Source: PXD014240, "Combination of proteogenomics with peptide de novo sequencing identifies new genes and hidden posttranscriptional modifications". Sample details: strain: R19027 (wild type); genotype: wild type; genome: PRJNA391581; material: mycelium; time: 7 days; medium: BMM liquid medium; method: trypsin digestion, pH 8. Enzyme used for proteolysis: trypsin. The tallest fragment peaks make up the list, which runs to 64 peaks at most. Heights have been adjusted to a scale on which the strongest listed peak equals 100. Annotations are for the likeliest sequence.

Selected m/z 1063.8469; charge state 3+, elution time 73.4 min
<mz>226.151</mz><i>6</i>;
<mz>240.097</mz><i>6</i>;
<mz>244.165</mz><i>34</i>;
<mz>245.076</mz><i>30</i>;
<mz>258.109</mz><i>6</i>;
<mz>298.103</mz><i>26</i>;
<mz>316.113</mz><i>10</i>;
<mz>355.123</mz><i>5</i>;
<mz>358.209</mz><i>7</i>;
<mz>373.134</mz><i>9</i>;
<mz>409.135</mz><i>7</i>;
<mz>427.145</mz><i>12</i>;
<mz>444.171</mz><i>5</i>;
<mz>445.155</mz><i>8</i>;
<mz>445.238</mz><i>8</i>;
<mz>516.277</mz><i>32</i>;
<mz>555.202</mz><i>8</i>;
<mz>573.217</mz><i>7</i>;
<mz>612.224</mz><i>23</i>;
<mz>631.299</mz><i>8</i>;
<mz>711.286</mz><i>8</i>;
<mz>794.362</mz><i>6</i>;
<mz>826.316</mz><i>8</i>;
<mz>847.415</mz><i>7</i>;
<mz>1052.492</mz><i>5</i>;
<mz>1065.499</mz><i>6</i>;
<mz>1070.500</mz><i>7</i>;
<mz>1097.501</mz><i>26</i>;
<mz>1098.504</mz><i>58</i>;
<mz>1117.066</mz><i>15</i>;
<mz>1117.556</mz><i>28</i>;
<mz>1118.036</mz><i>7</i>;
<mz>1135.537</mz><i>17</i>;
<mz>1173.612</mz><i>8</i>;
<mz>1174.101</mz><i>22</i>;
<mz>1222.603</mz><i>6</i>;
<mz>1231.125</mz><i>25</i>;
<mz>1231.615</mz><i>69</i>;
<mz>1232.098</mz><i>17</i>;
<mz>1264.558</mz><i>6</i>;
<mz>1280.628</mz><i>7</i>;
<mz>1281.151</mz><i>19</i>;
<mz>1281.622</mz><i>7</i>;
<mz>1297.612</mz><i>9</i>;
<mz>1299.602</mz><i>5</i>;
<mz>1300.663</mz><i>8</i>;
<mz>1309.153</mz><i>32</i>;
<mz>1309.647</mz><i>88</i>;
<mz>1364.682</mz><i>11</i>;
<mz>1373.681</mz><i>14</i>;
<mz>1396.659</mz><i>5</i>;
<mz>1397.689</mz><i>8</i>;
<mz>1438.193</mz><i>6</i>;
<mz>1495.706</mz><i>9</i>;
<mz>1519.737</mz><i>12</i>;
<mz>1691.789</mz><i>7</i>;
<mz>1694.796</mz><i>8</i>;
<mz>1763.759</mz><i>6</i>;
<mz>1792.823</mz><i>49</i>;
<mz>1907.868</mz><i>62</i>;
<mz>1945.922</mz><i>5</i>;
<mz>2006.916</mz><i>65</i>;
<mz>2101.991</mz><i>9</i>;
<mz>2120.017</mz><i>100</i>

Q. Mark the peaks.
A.
mz,ion
244.165,y2 +PK
358.209,y3 +N
445.238,y4 +S
516.277,y5 +A
631.299,y6 +D
794.362,y7 +Y
1135.537,y11
1264.558,y12 +E
1519.737,y14 +RV
1691.789,y16 +GD
1792.823,y17 +T
1907.868,y18 +D
2006.916,y19 +V
2120.017,y20 +L
1117.066,y21(2+) +L
1173.612,y22(2+) +L
1231.125,y23(2+) +D
1280.628,y24(2+) +V
1309.153,y25(2+) +G
316.113,b3 +EAD
445.155,b4 +E
573.217,b5 +Q
1070.500,b10
1397.689,b13 +LVD
2101.991,y20-H2O
1222.603,y23-NH3(2+)
1300.663,y25-NH3(2+)
1364.682,y26-NH3(2+)
298.103,b3-H2O
427.145,b4-H2O
555.202,b5-H2O
612.224,b6-H2O
711.286,b7-H2O
826.316,b8-H2O
1052.492,b10-H2O
240.097,internal EQ-H2O
245.076,internal DE
258.109,internal EQ
355.123,internal DEQ-H2O
373.134,internal DEQ
444.171,internal ADEQ
1309.647,y25(2+) M+1

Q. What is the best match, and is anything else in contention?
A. EADEQGVDLLLVDTGDRVEGNGLYDASNPK [99%]

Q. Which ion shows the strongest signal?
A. What appears at m/z 2120.017 is y20, namely the last 20 residues (LVDTGDRVEGNGLYDASNPK), charge 1+.